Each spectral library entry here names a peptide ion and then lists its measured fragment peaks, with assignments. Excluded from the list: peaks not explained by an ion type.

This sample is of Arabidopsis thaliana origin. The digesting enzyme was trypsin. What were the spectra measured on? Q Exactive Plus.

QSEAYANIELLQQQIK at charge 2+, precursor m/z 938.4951
1660.90 [11%] (y14)
1531.83 [23%] (y13)
1460.81 [51%] (y12)
1297.75 [100%] (y11)
1280.73 [11%] (y11-NH3)
1226.72 [75%] (y10)
1112.67 [43%] (y9)
1101.52 [7%] (b10-H2O)
999.58 [94%] (y8)
989.42 [9%] (b9-NH3)
982.58 [9%] (y8-H2O isotope)
981.58 [9%] (y8-H2O)
929.49 [29%] (precursor-H2O 2+)
870.54 [52%] (y7)
860.37 [25%] (b8-NH3)
859.40 [10%] (b8-H2O)
757.46 [49%] (y6)
747.30 [15%] (b7-NH3)
746.31 [9%] (b7-H2O)
644.37 [44%] (y5)
633.25 [16%] (b6-NH3)
632.27 [12%] (b6-H2O)
627.35 [21%] (y5-NH3)
579.25 [12%] (b5)
562.21 [31%] (b5-NH3)
561.23 [14%] (b5-H2O)
551.25 [12%] (a5)
516.32 [28%] (y4)
499.29 [15%] (y4-NH3)
451.18 [10%] (int(SEAY))
416.18 [23%] (b4)
399.15 [76%] (b4-NH3)
398.17 [34%] (b4-H2O)
388.26 [19%] (y3)
385.18 [6%] (int(QQQ))
371.23 [12%] (y3-NH3)
370.25 [10%] (y3-H2O)
370.21 [6%] (int(LQQ))
349.15 [9%] (int(YAN))
345.14 [33%] (b3)
328.11 [48%] (b3-NH3)
327.13 [26%] (b3-H2O)
288.12 [14%] (int(SEA))
260.20 [11%] (y2)
257.12 [11%] (int(QQ))
235.11 [19%] (int(AY))
217.08 [7%] (int(SE))
216.10 [30%] (b2)
207.11 [9%] (int(AY-CO))
201.09 [21%] (int(EA))
199.07 [13%] (b2-NH3)
198.09 [21%] (b2-H2O)
188.10 [11%] (a2)
147.11 [16%] (y1)
136.08 [34%] (immonium Y)
130.09 [9%] (y1-NH3)
129.10 [13%] (y1-H2O)
ID confidence: confident

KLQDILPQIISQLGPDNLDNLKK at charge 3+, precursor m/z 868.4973
1893.05 [3%] (y17)
1667.94 [2%] (y15)
1554.84 [10%] (y14)
1547.92 [4%] (b14)
1490.89 [5%] (b13)
1441.76 [33%] (y13)
1424.74 [4%] (y13-NH3)
1377.81 [8%] (b12)
1354.73 [6%] (y12)
1337.70 [9%] (y12-NH3)
1249.75 [7%] (b11)
1231.74 [5%] (b11-H2O)
1226.67 [31%] (y11)
1209.64 [3%] (y11-NH3)
1162.72 [16%] (b10)
1113.59 [100%] (y10)
1096.57 [8%] (y10-NH3)
1095.58 [4%] (y10-H2O)
1056.57 [41%] (y9)
1049.63 [52%] (b9)
1032.61 [3%] (b9-NH3)
1021.64 [4%] (a9)
1004.06 [5%] (y18 2+ isotope)
1003.57 [3%] (y18 2+)
959.51 [4%] (y8)
947.02 [12%] (y17 2+)
936.55 [59%] (b8)
919.53 [2%] (b8-NH3)
844.49 [14%] (y7)
808.49 [4%] (b7)
777.93 [4%] (y14 2+)
745.95 [5%] (b13 2+)
730.45 [3%] (y6)
721.38 [7%] (y13 2+)
711.44 [62%] (b6)
694.42 [4%] (b6-NH3)
693.43 [4%] (b6-H2O)
689.41 [2%] (b12 2+)
683.44 [5%] (a6)
680.40 [3%] (b12-H2O 2+)
669.36 [4%] (y12-NH3 2+)
667.37 [6%] (int(PQIISQ))
625.38 [6%] (b11 2+)
617.36 [9%] (y5)
616.37 [3%] (b11-H2O 2+)
613.84 [8%] (y11 2+)
598.35 [18%] (b5)
581.86 [9%] (b10 2+)
581.33 [2%] (b5-NH3)
580.34 [3%] (b5-H2O)
557.30 [17%] (y10 2+)
548.78 [3%] (y10-NH3 2+)
539.32 [3%] (int(PQIIS))
528.79 [14%] (y9 2+)
525.32 [26%] (b9 2+)
502.33 [13%] (y4)
485.27 [5%] (b4)
470.26 [7%] (int(LQDI))
468.78 [16%] (b8 2+)
452.29 [12%] (int(ILPQ))
442.26 [3%] (int(QIIS))
370.24 [4%] (b3)
357.18 [7%] (int(LQD))
339.20 [16%] (int(LPQ))
329.18 [7%] (int(ISQ))
311.17 [3%] (int(ISQ-H2O))
275.21 [7%] (y2)
242.19 [4%] (b2)
242.15 [4%] (int(LQ))
227.17 [3%] (int(IL))
226.12 [23%] (int(PQ))
216.10 [11%] (int(SQ))
214.15 [2%] (int(LQ-CO))
201.12 [4%] (int(IS))
199.18 [3%] (int(IL-CO))
198.12 [2%] (int(PQ-CO))
ID confidence: confident

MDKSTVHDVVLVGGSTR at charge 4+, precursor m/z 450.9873
914.41 [8%] (b8)
788.45 [6%] (y8)
576.31 [12%] (y6)
556.77 [23%] (b10 2+)
507.24 [33%] (b9 2+)
477.24 [100%] (y5)
457.71 [23%] (b8 2+)
420.22 [13%] (y4)
363.20 [9%] (y3)
276.16 [6%] (y2)
259.14 [3%] (y2-NH3)
230.12 [4%] (y5-H2O 2+)
175.12 [28%] (y1)
158.09 [6%] (y1-NH3)
ID confidence: confident

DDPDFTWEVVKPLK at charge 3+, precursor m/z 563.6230
1361.74 [9%] (y11)
1247.73 [10%] (y10 isotope)
1246.72 [9%] (y10)
1099.65 [20%] (y9)
998.60 [45%] (y8)
812.53 [63%] (y7)
794.52 [11%] (y7-H2O)
729.90 [22%] (y12 2+)
683.48 [54%] (y6)
681.38 [16%] (y11 2+)
647.28 [13%] (int(PDFTW))
623.86 [25%] (y10 2+)
584.41 [51%] (y5)
550.33 [12%] (y9 2+)
516.25 [15%] (int(TWEV))
514.27 [6%] (int(WEVV))
499.81 [14%] (y8 2+)
491.29 [6%] (y8-NH3 2+)
486.94 [6%] (y12 3+)
485.35 [40%] (y4)
467.33 [9%] (y4-H2O)
461.20 [29%] (int(PDFT))
417.18 [15%] (int(TWE))
415.20 [17%] (int(WEV))
397.76 [6%] (y7-H2O 2+)
364.15 [12%] (int(DFT))
360.15 [34%] (int(PDF))
357.25 [100%] (y3)
346.14 [9%] (int(DFT-H2O))
342.24 [12%] (y6 2+)
339.24 [22%] (y3-H2O)
328.19 [7%] (int(EVV))
316.13 [12%] (int(WE))
288.13 [16%] (int(TW))
263.10 [14%] (int(DF))
260.20 [11%] (y2)
260.14 [12%] (int(TW-CO))
249.12 [9%] (int(FT))
235.11 [19%] (int(DF-CO))
231.06 [49%] (b2)
229.12 [5%] (int(EV))
228.17 [13%] (int(VK))
221.13 [8%] (int(FT-CO))
213.09 [100%] (int(DP))
213.05 [5%] (b2-H2O)
211.14 [15%] (int(PL))
203.07 [87%] (a2)
201.12 [10%] (int(EV-CO))
185.09 [35%] (int(DP-CO))
183.15 [14%] (int(PL-CO))
159.09 [60%] (immonium W)
147.11 [41%] (y1)
130.09 [27%] (y1-NH3)
129.10 [72%] (y1-H2O)
120.08 [39%] (immonium F)
ID confidence: confident